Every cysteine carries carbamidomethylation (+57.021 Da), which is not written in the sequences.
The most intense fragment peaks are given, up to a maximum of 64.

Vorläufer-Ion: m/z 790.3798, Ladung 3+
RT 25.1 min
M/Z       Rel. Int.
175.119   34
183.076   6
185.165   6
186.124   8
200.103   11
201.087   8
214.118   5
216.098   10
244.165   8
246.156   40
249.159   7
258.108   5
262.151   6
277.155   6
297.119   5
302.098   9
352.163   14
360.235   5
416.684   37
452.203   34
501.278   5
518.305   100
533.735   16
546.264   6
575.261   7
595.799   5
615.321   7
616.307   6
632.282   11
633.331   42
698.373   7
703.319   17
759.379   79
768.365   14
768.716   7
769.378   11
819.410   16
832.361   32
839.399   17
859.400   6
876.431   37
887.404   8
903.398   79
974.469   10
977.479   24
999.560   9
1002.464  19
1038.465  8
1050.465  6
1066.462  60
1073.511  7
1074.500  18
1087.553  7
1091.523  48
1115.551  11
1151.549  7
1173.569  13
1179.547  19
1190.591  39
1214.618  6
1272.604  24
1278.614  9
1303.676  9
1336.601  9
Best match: RM(ox)EAAGAEAYIVNTGWN(deam)GTGKR (0.99)
Mods: oxidation on M2 and deamidation on N17 | Monoisotopic mass: 2368.1230 Da | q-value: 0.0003 | Measured neutral mass: 2368.118 Da | Order not shown by the fragments: R1-A5, G18-T19, G20-K21
What each peak is: 175.119 is y1 | 183.076 is internal EA-H2O | 186.124 is internal GK | 200.103 is internal AAG | 201.087 is internal EA | 214.118 is internal VN | 216.098 is internal NT | 249.159 is internal YI-CO | 258.108 is internal GAE | 277.155 is internal YI | 352.163 is b7^2 | 360.235 is y3 | 416.684 is b8^2 | 452.203 is b9^2 | 501.278 is y5-NH3 | 518.305 is y5 | 533.735 is b10^2 | 546.264 is y10^2 | 575.261 is b5 | 595.799 is y11^2 | 615.321 is y6-H2O | 616.307 is y6-NH3 | 632.282 is b6 | 633.331 is y6 | 703.319 is b7 | 768.365 is b8-CH4SO | 819.410 is y7 | 832.361 is b8 | 839.399 is b9-CH4SO | 859.400 is y8-NH3 | 876.431 is y8 | 903.398 is b9 | 977.479 is y9 | 1002.464 is b10-CH4SO | 1038.465 is a10 | 1066.462 is b10 | 1073.511 is y10-H2O | 1074.500 is y10-NH3 | 1091.523 is y10 | 1115.551 is b11-CH4SO | 1151.549 is a11 | 1173.569 is y11-NH3 | 1179.547 is b11 | 1190.591 is y11 | 1214.618 is b12-CH4SO | 1278.614 is b12 | 1303.676 is y12

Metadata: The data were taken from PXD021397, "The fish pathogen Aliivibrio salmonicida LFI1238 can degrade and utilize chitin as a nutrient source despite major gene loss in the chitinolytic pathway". This one is from Aliivibrio salmonicida LFI1238. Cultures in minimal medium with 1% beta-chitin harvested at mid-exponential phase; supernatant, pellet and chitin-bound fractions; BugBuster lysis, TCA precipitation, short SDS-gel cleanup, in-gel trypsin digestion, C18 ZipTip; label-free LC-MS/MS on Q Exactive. Experimental condition: strain: LFI1238; medium: minimal medium with 1% beta-chitin as sole carbon source; time: mid-exponential phase. The proteins were cleaved with trypsin. How were the spectra acquired? On Q Exactive, using HCD.